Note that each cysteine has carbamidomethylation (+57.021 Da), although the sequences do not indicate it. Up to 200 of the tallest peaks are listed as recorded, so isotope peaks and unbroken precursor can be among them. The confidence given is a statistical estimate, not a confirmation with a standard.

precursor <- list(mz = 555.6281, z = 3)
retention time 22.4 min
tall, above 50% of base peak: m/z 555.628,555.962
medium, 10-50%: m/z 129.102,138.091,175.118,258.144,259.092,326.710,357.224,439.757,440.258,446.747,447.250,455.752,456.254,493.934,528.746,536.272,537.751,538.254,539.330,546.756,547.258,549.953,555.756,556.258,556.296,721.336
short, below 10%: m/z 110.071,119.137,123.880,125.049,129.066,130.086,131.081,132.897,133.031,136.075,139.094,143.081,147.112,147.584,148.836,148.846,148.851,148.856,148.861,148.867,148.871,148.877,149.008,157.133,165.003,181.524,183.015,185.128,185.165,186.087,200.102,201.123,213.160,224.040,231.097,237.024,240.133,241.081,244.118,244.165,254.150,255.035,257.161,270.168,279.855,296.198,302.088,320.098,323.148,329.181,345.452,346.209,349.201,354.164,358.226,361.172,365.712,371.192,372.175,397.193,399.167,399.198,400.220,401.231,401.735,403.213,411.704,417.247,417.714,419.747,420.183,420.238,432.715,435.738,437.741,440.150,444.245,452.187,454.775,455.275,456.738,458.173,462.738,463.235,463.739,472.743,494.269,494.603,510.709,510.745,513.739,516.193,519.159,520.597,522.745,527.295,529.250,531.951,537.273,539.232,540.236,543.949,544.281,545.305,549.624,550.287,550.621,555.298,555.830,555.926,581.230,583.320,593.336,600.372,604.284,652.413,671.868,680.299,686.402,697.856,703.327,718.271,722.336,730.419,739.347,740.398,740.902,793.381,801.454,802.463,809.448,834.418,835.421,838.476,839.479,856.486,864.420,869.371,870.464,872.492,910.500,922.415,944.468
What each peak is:
147.112 → y(1) +K
138.091 → y(2)++ +Q
346.209 → y(3) +A
417.247 → y(4) +A
545.305 → y(5) +Q
730.419 → y(7) +GK
365.712 → y(7)++
801.454 → y(8) +A
401.231 → y(8)++
872.492 → y(9) +A
671.868 → y(13)++
740.398 → y(14)++ +H
493.934 → y(14)+++
531.951 → y(15)+++ +N
186.087 → b(2) +AN
323.148 → b(3) +H
452.187 → b(4) +E
581.230 → b(5) +E
680.299 → b(6) +V
793.381 → b(7) +L
397.193 → b(7)++
864.420 → b(8) +A
432.715 → b(8)++
129.102 → y(1)-H2O
130.086 → y(1)-NH3
257.161 → y(2)-H2O
258.144 → y(2)-NH3
329.181 → y(3)-NH3
400.220 → y(4)-NH3
549.624 → prec-H2O+++
549.953 → prec-NH3+++
555.628 → prec+++
110.071 → imm. H
494.269 → y(14)+++ isotope
494.603 → y(14)+++ 2nd isotope
550.287 → prec-NH3+++ isotope
550.621 → prec-NH3+++ 2nd isotope
740.902 → y(14)++ isotope
802.463 → y(8) isotope
Peptide: ANHEEVLAAGKQAAQK
Confidence in the match: 99%
Error: -1.0 ppm; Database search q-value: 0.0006; Organism: Homo sapiens; Precursor neutral mass: 1663.862 Da

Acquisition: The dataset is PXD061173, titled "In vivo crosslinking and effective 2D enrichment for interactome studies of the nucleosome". Source organism: Homo sapiens. The study improves an in vivo crosslinking mass spectrometry workflow using the azide-tagged crosslinker DSBSO, combining affinity enrichment on DBCO magnetic beads with size exclusion chromatography to map protein-protein interactions. Whole K562 cells or their nuclear extracts were crosslinked in replicates, and several SEC fractions per sample were analysed by LC-MS. Experimental condition: strain: K562; material: whole cells; treatment: in vivo crosslinking with DSBSO; dose: 2 mM DSBSO; extract: DBCO bead affinity enrichment of crosslinked peptides, size exclusion fractionation; fraction: SEC fraction 10. Enzymatic digestion was performed using trypsin. How were the spectra acquired? On Orbitrap Eclipse, using HCD.